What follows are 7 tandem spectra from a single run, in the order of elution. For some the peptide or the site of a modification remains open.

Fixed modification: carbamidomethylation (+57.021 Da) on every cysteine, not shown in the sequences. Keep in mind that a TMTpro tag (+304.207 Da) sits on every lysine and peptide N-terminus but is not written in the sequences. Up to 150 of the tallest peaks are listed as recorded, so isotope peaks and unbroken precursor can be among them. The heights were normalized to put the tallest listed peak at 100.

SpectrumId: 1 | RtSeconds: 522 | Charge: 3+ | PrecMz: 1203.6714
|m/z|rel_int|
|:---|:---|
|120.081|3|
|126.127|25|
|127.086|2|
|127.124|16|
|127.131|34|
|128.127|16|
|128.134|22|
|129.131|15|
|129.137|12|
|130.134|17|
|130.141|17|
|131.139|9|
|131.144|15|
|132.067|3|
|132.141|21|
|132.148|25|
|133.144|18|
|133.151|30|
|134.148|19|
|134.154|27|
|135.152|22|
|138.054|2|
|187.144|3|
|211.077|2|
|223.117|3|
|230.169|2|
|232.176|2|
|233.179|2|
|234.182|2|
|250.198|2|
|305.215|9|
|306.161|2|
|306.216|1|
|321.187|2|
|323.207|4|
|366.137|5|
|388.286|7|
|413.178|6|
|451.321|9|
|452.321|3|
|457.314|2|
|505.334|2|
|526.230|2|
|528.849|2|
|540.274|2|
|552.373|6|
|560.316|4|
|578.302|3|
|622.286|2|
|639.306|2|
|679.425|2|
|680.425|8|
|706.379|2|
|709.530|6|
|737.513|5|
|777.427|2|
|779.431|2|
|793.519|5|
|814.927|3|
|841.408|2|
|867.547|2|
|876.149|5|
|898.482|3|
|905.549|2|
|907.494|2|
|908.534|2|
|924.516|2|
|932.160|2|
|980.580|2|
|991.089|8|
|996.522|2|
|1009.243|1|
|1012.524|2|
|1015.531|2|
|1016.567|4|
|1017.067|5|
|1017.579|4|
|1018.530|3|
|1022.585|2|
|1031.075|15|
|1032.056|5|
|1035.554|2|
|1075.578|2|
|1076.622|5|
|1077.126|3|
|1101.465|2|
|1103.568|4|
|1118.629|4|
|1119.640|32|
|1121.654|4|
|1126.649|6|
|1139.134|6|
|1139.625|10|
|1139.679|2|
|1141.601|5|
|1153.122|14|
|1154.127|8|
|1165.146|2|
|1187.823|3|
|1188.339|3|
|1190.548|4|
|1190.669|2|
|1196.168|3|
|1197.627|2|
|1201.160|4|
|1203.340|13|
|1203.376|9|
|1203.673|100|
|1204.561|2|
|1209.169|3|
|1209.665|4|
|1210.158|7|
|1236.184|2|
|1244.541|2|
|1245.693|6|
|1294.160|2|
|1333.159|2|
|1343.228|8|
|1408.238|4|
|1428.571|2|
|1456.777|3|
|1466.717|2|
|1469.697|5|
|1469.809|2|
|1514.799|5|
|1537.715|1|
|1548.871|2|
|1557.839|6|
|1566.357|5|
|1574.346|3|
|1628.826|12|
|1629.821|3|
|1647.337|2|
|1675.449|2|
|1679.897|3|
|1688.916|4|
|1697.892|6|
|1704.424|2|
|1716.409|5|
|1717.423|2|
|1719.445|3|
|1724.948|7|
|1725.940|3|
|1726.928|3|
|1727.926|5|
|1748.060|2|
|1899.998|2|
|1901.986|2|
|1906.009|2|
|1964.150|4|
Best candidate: KMEEICGGDKPFLAPNDLQTK selected as M+1 (very high)
Share of listed intensity explained: 66%
Cleavages seen: 14 of 20
Protein: Atlastin-1 (ATL1, Q8WXF7)
Protein positions: 370-390
Labelled peaks: 120.08 imm. F, 126.13 reporter, 127.12 reporter, 127.13 reporter, 128.13 reporter, 128.13 reporter, 129.13 reporter, 129.14 reporter, 130.13 reporter, 130.14 reporter, 131.14 reporter, 131.14 reporter, 132.14 reporter, 132.15 reporter, 133.14 reporter, 133.15 reporter, 134.15 reporter, 134.15 reporter, 135.15 reporter, 305.22 tag ion, 306.22 tag ion iso1, 451.32 y1+, 452.32 y1+ iso1, 552.37 y2+, 560.32 y7++, 680.43 y3+, 709.53 a1+, 737.51 b1+, 793.52 y4+, 814.93 b9++, 908.53 y5+, 980.58 b3-NH3+, 1022.59 y6+, 1031.08 b10++, 1076.62 y14++, 1077.13 y14++ iso1, 1119.64 y7+, 1126.65 b4+, 1153.12 b12++, 1190.67 y8+, 1201.16 b13-NH3++, 1203.34 precursor+++, 1203.67 precursor+++ iso1, 1236.18 b14-H2O++, 1408.24 b17++, 1456.78 b7+, 1628.83 b9+, 1629.82 b9+ iso1

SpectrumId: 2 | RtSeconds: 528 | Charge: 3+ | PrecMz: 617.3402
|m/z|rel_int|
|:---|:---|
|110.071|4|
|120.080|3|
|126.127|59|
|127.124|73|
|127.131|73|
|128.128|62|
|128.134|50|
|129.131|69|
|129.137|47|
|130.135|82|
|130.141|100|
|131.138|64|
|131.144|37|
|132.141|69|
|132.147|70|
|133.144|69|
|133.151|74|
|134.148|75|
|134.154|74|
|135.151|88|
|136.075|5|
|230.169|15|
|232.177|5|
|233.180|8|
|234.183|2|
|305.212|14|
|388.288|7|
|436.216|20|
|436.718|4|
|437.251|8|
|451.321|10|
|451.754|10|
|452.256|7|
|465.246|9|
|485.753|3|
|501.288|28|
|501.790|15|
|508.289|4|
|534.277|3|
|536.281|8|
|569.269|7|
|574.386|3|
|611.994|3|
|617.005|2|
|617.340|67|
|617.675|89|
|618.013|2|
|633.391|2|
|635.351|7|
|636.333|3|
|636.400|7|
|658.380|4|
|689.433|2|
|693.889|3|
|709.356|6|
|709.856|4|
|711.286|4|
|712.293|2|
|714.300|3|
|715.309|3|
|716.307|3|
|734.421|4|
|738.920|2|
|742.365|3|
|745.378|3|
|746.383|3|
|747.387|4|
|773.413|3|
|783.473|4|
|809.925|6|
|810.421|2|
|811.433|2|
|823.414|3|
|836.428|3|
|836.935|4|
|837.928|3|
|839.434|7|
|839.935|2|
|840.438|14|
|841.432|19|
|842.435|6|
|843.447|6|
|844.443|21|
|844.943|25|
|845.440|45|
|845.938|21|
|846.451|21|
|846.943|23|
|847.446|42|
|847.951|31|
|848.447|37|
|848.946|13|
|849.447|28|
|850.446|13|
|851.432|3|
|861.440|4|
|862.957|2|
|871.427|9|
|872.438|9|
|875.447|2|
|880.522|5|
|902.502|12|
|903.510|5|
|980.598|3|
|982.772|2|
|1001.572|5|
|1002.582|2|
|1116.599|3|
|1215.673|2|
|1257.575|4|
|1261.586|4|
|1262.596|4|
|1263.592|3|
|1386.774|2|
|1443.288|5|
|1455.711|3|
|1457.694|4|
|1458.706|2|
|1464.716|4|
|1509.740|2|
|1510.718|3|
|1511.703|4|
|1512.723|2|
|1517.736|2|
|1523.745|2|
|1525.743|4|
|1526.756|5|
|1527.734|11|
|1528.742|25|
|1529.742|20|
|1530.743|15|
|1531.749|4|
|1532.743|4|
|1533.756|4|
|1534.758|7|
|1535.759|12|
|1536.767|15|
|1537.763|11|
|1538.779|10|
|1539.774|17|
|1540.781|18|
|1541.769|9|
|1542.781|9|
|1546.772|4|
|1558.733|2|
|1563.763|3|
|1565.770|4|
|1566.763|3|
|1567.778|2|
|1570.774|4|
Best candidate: CAVVDVPFGGAK plus a sodium ion in place of a proton (+21.982 Da), site not determined (low)
Labelled peaks: 120.08 imm. F, 126.13 reporter, 127.12 reporter, 127.13 reporter, 128.13 reporter, 128.13 reporter, 129.13 reporter, 129.14 reporter, 130.14 reporter, 130.14 reporter, 131.14 reporter, 131.14 reporter, 132.14 reporter, 132.15 reporter, 133.14 reporter, 133.15 reporter, 134.15 reporter, 134.15 reporter, 135.15 reporter, 305.21 tag ion, 437.25 a1+, 451.32 y1+, 465.25 b1+, 508.29 a2+, 536.28 b2+, 617.34 precursor+++, 617.68 precursor+++ iso1, 618.01 precursor+++ iso2, 635.35 b3+, 636.40 y4+, 734.42 b4+, 783.47 y5+, 871.43 b5+, 872.44 b5+ iso1, 880.52 y6+, 1116.60 y8+, 1215.67 y9+

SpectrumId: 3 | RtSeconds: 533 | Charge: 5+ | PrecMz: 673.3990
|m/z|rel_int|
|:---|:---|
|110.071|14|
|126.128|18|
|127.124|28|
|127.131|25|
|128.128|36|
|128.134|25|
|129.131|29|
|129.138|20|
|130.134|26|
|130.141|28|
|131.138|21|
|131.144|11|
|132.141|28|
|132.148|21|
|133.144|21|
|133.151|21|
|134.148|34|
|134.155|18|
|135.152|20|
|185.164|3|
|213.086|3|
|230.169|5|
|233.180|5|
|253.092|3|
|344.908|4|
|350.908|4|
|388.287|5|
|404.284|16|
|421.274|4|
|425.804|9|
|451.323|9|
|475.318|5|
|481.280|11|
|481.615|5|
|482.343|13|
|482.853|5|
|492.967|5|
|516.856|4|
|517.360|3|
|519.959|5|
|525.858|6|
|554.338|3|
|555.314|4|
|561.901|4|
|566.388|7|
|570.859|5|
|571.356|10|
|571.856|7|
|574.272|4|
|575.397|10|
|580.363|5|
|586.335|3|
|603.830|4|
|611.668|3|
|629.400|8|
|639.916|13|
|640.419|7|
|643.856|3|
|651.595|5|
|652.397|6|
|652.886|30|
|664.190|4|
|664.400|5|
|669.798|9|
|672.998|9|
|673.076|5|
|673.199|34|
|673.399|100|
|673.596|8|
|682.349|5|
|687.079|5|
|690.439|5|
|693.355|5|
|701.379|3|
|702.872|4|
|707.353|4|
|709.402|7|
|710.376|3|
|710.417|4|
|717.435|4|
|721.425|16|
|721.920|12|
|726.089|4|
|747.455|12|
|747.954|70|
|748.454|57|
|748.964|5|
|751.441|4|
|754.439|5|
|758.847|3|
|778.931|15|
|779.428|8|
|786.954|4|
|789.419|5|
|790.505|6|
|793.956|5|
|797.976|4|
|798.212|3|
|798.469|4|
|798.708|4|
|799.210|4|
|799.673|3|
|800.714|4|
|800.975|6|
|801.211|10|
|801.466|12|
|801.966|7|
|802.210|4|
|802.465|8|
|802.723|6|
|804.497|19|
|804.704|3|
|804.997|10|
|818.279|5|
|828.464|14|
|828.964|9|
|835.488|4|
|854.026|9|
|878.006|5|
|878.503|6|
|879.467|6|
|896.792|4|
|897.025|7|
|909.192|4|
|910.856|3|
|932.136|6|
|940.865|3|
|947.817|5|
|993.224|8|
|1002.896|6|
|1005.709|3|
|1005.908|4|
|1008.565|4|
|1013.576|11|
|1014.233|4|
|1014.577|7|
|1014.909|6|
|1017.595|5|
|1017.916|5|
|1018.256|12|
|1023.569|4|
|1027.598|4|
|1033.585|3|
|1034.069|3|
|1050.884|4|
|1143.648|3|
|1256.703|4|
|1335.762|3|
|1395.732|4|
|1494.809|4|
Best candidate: KLISVETDIVVDHYKEEK selected as M+1 (very high)
Share of listed intensity explained: 68%
Cleavages seen: 16 of 17
Protein: Heat shock protein 75 kDa, mitochondrial (TRAP1, Q12931)
Protein positions: 546-563
Labelled peaks: 110.07 imm. H, 126.13 reporter, 127.12 reporter, 127.13 reporter, 128.13 reporter, 128.13 reporter, 129.13 reporter, 129.14 reporter, 130.13 reporter, 130.14 reporter, 131.14 reporter, 131.14 reporter, 132.14 reporter, 132.15 reporter, 133.14 reporter, 133.15 reporter, 134.15 reporter, 134.16 reporter, 135.15 reporter, 253.09 int. DH, 425.80 b2++, 451.32 y1+, 481.28 y6+++, 481.62 y6+++ iso1, 482.34 b3++, 516.86 b4-H2O++, 517.36 b4-H2O++ iso1, 525.86 b4++, 566.39 b5-H2O++, 571.36 y4++, 571.86 y4++ iso1, 575.40 b5++, 580.36 y2+, 639.92 b6++, 640.42 b6++ iso1, 652.89 y5++, 669.80 precursor-NH3^5, 673.20 precursor^5, 673.40 precursor^5 iso1, 673.60 precursor^5 iso2, 690.44 b7++, 709.40 y3+, 721.43 y6++, 747.95 b8++, 748.45 b8++ iso1, 778.93 y7++, 779.43 y7++ iso1, 804.50 b9++, 805.00 b9++ iso1, 828.46 y8++, 828.96 y8++ iso1, 854.03 b10++, 878.01 y9++, 878.50 y9++ iso1, 1033.59 y12-H2O++, 1034.07 y12-NH3++, 1256.70 y16++

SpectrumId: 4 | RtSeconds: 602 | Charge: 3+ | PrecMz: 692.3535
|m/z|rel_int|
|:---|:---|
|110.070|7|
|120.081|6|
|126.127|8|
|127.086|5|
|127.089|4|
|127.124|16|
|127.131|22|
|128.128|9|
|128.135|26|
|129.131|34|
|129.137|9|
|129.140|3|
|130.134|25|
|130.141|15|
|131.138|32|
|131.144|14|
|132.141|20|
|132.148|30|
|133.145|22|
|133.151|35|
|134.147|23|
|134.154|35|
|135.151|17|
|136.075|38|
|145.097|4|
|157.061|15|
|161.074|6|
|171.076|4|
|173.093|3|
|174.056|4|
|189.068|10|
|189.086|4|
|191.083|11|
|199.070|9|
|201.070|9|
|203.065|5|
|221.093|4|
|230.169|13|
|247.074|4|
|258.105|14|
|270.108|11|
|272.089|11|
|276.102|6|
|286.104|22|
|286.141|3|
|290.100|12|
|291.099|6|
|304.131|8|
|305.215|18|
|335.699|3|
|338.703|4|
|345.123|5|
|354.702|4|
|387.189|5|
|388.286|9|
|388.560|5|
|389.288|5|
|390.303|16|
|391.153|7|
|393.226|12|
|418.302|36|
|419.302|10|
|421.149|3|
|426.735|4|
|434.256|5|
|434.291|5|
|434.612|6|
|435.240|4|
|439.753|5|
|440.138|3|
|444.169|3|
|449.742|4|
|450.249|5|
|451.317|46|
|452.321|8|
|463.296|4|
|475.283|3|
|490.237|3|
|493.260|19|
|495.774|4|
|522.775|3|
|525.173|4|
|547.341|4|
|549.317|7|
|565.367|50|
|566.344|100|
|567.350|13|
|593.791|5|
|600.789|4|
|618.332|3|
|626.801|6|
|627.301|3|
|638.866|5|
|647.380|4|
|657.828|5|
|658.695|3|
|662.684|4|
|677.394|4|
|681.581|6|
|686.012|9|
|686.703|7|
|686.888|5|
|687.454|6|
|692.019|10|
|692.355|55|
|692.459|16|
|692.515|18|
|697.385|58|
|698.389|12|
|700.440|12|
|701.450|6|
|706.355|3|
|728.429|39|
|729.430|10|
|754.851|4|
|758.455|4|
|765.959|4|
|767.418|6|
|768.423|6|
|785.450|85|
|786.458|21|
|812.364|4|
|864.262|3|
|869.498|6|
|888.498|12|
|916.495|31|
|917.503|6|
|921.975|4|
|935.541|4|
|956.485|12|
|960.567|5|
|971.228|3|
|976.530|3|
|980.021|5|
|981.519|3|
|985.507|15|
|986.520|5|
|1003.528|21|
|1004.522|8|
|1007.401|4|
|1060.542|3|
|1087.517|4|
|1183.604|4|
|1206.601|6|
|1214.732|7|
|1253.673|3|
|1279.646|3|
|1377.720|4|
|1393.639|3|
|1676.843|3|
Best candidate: LFYGMSSDTAMN[Deamidated]K selected as M+1 (high)
Share of listed intensity explained: 71%
Cleavages seen: 10 of 12
Protein: GMP reductase 1 (GMPR, P36959)
Protein positions: 265-277
Labelled peaks: 120.08 imm. F, 126.13 reporter, 127.12 reporter, 127.13 reporter, 128.13 reporter, 128.14 reporter, 129.13 reporter, 129.14 reporter, 129.14 reporter, 130.13 reporter, 130.14 reporter, 131.14 reporter, 131.14 reporter, 132.14 reporter, 132.15 reporter, 133.15 reporter, 133.15 reporter, 134.15 reporter, 134.15 reporter, 135.15 reporter, 136.08 imm. Y, 145.10 int. TA-CO, 161.07 int. GM-CO, 173.09 int. TA, 189.07 int. GM, 203.07 int. SD, 221.09 int. YG, 247.07 int. MN[Deamidated], 272.09 int. SSD-H2O, 276.10 int. GMS, 290.10 int. SSD, 304.13 int. TAM, 305.22 tag ion, 390.30 a1+, 418.30 b1+, 419.30 b1+ iso1, 434.29 y1-NH3+, 435.24 y5++, 451.32 y1+, 452.32 y1+ iso1, 549.32 y2-NH3+, 565.37 b2+, 566.34 y2+, 567.35 y2+ iso1, 686.01 precursor-H2O+++, 692.02 precursor+++, 692.36 precursor+++ iso1, 697.39 y3+, 698.39 y3+ iso1, 700.44 a3+, 701.45 a3+ iso1, 728.43 b3+, 729.43 b3+ iso1, 785.45 b4+, 786.46 b4+ iso1, 888.50 a5+, 916.50 b5+, 917.50 b5+ iso1, 985.51 b6-H2O+, 1003.53 b6+, 1004.52 b6+ iso1

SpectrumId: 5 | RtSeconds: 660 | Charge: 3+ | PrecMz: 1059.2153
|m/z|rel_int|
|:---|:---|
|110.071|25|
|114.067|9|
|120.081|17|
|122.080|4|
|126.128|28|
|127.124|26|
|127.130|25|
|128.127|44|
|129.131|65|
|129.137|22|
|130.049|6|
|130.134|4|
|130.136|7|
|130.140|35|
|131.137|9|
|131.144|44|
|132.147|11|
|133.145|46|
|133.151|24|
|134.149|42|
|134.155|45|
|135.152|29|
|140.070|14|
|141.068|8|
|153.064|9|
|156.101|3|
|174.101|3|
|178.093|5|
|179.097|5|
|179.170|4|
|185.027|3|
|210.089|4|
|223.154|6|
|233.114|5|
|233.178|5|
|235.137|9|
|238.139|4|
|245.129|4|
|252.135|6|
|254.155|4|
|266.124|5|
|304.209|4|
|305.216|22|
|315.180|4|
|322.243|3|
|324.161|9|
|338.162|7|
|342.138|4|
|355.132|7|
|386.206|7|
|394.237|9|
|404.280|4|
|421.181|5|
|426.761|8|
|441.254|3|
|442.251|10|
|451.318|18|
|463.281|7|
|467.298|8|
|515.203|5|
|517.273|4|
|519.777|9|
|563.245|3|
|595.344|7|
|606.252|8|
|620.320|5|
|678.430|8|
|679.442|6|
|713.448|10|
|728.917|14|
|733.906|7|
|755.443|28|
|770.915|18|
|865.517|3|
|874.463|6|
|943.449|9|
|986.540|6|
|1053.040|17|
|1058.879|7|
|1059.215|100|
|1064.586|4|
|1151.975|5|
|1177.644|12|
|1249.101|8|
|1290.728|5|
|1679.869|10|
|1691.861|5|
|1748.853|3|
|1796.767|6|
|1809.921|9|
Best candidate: SANGPGLYLIHGPNLYCYSDVEK (very low)
Labelled peaks: 110.07 imm. H, 126.13 reporter, 127.12 reporter, 127.13 reporter, 128.13 reporter, 129.13 reporter, 129.14 reporter, 130.13 reporter, 130.14 reporter, 130.14 reporter, 131.14 reporter, 131.14 reporter, 132.15 reporter, 133.15 reporter, 133.15 reporter, 134.15 reporter, 134.16 reporter, 135.15 reporter, 305.22 tag ion, 441.25 y5++, 451.32 y1+, 463.28 b2+, 679.44 y3+, 733.91 b12-H2O++, 943.45 y13++, 986.54 b16++, 1059.22 precursor+++, 1064.59 b8+, 1177.64 b9+, 1249.10 b20++, 1290.73 b10+, 1748.85 y12+

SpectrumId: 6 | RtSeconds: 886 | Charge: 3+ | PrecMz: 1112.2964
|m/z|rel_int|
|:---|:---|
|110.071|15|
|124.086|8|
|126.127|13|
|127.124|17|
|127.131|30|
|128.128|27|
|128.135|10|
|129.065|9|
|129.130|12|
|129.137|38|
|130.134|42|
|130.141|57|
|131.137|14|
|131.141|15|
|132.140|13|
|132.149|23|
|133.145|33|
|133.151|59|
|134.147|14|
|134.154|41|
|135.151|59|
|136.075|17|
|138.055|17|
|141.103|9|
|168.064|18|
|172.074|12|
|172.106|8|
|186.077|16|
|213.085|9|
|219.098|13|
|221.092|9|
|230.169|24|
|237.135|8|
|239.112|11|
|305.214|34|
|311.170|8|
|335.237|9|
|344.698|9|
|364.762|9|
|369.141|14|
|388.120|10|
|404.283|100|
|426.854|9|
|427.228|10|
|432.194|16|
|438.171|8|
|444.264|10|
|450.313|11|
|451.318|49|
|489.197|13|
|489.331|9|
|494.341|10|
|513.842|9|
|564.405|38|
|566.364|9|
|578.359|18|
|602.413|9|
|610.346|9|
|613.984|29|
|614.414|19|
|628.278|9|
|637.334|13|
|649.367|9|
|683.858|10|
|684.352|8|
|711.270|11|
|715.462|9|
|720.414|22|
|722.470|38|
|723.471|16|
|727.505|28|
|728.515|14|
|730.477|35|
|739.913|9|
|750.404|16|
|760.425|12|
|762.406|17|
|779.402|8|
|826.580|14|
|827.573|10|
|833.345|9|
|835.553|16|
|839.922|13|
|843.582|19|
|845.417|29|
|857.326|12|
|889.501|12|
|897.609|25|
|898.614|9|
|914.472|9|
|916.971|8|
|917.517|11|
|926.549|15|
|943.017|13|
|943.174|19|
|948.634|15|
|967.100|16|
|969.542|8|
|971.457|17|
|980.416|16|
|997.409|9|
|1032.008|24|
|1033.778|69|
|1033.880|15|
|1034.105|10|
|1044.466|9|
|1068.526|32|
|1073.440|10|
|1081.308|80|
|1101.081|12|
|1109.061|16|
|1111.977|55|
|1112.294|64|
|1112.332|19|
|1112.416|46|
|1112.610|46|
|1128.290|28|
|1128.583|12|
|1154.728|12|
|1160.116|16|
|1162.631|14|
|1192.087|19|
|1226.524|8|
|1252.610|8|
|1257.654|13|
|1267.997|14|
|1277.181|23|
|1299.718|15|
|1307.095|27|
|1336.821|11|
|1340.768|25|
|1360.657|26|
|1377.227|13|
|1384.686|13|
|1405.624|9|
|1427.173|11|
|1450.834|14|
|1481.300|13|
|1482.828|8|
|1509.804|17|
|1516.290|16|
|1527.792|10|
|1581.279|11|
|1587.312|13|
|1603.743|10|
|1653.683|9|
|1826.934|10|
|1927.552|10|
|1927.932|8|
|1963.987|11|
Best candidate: VPILVAQEGESSQQLNDSSVIISALK selected as M+1 (very high)
Share of listed intensity explained: 36%
Cleavages seen: 14 of 25
Protein: Prostaglandin E synthase 2 (PTGES2, Q9H7Z7)
Protein positions: 148-173
Labelled peaks: 126.13 reporter, 127.12 reporter, 127.13 reporter, 128.13 reporter, 128.14 reporter, 129.13 reporter, 129.14 reporter, 130.13 reporter, 130.14 reporter, 131.14 reporter, 131.14 reporter, 132.14 reporter, 132.15 reporter, 133.15 reporter, 133.15 reporter, 134.15 reporter, 134.15 reporter, 135.15 reporter, 305.21 tag ion, 404.28 b1+, 451.32 y1+, 564.41 y2+, 614.41 b3+, 722.47 y4+, 723.47 y4+ iso1, 727.51 b4+, 728.52 b4+ iso1, 826.58 b5+, 835.55 y5+, 897.61 b6+, 898.61 b6+ iso1, 948.63 y6+, 1154.73 b8+, 1336.82 y10+, 1340.77 b10+, 1450.83 y11+

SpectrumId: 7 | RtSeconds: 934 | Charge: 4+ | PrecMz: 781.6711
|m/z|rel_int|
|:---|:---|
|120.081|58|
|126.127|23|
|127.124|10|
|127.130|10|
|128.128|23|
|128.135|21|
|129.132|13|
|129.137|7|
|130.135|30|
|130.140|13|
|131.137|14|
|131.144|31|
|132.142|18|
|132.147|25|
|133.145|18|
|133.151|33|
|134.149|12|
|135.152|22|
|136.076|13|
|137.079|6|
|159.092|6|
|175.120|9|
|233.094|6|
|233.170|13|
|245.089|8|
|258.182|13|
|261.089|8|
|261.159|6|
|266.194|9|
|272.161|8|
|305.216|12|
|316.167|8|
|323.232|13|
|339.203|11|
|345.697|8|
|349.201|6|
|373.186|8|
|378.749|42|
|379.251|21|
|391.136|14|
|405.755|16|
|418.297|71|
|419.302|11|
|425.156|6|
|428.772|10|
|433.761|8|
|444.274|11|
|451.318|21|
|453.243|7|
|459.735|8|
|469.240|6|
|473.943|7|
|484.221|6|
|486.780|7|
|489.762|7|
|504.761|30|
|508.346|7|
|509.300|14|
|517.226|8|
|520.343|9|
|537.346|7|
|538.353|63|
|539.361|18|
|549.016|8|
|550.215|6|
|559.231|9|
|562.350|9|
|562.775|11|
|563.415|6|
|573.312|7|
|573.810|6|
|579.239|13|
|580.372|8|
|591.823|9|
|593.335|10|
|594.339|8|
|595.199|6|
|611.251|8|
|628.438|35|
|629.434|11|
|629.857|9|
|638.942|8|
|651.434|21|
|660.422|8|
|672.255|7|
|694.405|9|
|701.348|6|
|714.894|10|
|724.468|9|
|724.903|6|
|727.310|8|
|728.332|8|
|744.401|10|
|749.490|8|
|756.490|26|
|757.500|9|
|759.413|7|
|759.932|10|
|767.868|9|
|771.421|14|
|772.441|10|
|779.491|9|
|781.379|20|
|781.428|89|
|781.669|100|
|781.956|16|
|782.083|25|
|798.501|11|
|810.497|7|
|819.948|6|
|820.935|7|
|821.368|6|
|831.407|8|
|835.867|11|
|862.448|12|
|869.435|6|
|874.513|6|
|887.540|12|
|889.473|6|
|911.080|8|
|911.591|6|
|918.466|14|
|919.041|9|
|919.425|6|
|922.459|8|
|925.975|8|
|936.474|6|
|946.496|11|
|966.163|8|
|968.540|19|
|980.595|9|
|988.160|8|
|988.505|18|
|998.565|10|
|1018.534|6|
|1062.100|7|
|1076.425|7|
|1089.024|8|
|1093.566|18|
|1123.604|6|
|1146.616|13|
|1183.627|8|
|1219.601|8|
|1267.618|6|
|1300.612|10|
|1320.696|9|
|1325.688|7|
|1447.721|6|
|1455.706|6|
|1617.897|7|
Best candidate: IPLQMEELSTAVYSNDDLFISK selected as M+2 (high)
Share of listed intensity explained: 38%
Cleavages seen: 8 of 21
Protein: Reticulon-4 (RTN4, Q9NQC3)
Protein positions: 828-849
Labelled peaks: 120.08 imm. F, 126.13 reporter, 127.12 reporter, 127.13 reporter, 128.13 reporter, 128.14 reporter, 129.13 reporter, 129.14 reporter, 130.14 reporter, 130.14 reporter, 131.14 reporter, 131.14 reporter, 132.14 reporter, 132.15 reporter, 133.15 reporter, 133.15 reporter, 134.15 reporter, 135.15 reporter, 136.08 imm. Y, 272.16 int. TAV, 305.22 tag ion, 339.20 int. PLQ, 373.19 int. LQM, 418.30 b1+, 419.30 b1+ iso1, 451.32 y1+, 520.34 y2-H2O+, 538.35 y2+, 539.36 y2+ iso1, 628.44 b3+, 651.43 y3+, 756.49 b4+, 757.50 b4+ iso1, 798.50 y4+, 887.54 b5+, 998.57 b6-H2O+, 1325.69 y9-NH3+

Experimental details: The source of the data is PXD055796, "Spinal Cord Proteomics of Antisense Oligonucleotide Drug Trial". The sample was sourced from Homo sapiens. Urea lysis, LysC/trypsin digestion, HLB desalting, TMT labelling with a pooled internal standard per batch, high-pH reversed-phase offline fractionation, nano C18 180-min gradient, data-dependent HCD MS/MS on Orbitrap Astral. Protease: trypsin. Precursors were fragmented using HCD; instrument: Orbitrap Astral.